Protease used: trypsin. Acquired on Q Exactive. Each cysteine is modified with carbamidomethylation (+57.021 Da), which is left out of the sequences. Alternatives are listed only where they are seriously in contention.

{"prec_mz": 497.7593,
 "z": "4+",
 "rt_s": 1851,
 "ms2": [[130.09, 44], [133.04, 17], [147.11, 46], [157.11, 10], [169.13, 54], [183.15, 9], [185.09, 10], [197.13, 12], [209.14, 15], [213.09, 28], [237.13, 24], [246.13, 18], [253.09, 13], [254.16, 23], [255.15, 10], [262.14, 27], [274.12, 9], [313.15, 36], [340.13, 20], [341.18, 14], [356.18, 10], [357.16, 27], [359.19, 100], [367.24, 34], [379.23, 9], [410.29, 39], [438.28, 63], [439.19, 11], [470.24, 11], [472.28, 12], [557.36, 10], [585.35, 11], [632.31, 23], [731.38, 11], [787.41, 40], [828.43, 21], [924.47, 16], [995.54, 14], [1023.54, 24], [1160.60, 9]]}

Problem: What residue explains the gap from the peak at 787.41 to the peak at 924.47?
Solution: The gap is 137.06, which matches histidine (H), residue mass 137.06.

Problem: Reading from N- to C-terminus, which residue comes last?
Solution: Lysine [K].

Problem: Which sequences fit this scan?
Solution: RPIAFSDHVHPVCLPDK (confidence 99%)

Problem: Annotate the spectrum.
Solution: 147.11 y1; 262.14 y2; 359.19 y3; 472.28 y4; 632.31 y5; 731.38 y6; 828.43 y7; 254.16 b2; 367.24 b3; 438.28 b4; 585.35 b5; 787.41 b7; 924.47 b8; 1023.54 b9; 1160.60 b10; 130.09 y1-NH3; 341.18 y3-H2O; 237.13 b2-NH3; 410.29 a4; 557.36 a5; 995.54 a9; 169.13 PV-CO internal; 185.09 PD-CO internal; 197.13 PV internal; 213.09 PD internal; 246.13 CL-CO internal; 253.09 DH internal; 274.12 CL internal; 340.13 SDH internal; 357.16 PVC internal; 439.19 SDHV internal; 470.24 PVCL internal; 133.04 Imm-C(cam)

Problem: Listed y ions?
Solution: y1, y2, y3, y4, y5, y6 and y7.

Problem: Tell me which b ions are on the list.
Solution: b2, b3, b4, b5, b7, b8, b9 and b10.

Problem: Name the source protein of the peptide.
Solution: Prothrombin (F2, F7BFJ1), residues 470 to 486.

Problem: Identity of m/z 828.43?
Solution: The identity of the m/z 828.43 peak is y7: the last 7 residues (PVCLPDK), charge 1+.